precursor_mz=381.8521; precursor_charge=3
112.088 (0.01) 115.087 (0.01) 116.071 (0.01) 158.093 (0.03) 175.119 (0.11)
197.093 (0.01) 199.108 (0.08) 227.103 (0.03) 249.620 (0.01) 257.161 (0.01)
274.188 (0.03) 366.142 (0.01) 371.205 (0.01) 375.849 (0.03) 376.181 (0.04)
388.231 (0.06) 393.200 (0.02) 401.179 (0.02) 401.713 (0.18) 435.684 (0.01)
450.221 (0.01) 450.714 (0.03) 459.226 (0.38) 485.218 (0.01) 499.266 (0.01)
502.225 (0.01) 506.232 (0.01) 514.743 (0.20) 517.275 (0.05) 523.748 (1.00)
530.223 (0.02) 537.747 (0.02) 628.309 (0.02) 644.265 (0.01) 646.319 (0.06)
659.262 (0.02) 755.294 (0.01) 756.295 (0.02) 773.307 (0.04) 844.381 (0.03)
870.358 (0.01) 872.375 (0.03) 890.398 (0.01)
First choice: PEDREENVR 0.99
Modified residues: none | Calculated monoisotopic mass: 1142.5316 Da | Explained intensity: 91% | Bond coverage: 8 of 8 | Measured neutral mass: 1142.534 Da
Labelled peaks:
112.088 (0.01) [imm(R-NH3)] 115.087 (0.01) [unassigned] 116.071 (0.01) [unassigned] 158.093 (0.03) [y1-NH3] 175.119 (0.11) [y1]
197.093 (0.01) [unassigned] 199.108 (0.08) [a2] 227.103 (0.03) [b2] 249.620 (0.01) [b4(2+)] 257.161 (0.01) [y2-NH3]
274.188 (0.03) [y2] 366.142 (0.01) [unassigned] 371.205 (0.01) [y3-NH3] 375.849 (0.03) [parent-H2O(3+)] 376.181 (0.04) [parent-H2O(3+)+i]
388.231 (0.06) [y3] 393.200 (0.02) [y6-NH3(2+)] 401.179 (0.02) [int(EDR)] 401.713 (0.18) [y6(2+)] 435.684 (0.01) [b7(2+)]
450.221 (0.01) [y7-H2O(2+)] 450.714 (0.03) [y7-NH3(2+)] 459.226 (0.38) [y7(2+)] 485.218 (0.01) [b8(2+)] 499.266 (0.01) [y4-H2O]
502.225 (0.01) [unassigned] 506.232 (0.01) [unassigned] 514.743 (0.20) [y8-H2O(2+)] 517.275 (0.05) [y4] 523.748 (1.00) [y8(2+)]
530.223 (0.02) [int(EDRE)] 537.747 (0.02) [unassigned] 628.309 (0.02) [y5-H2O] 644.265 (0.01) [unassigned] 646.319 (0.06) [y5]
659.262 (0.02) [unassigned] 755.294 (0.01) [unassigned] 756.295 (0.02) [unassigned] 773.307 (0.04) [unassigned] 844.381 (0.03) [unassigned]
870.358 (0.01) [b7] 872.375 (0.03) [unassigned] 890.398 (0.01) [unassigned]

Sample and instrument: The sample was taken from Homo sapiens. Fragmentation by HCD.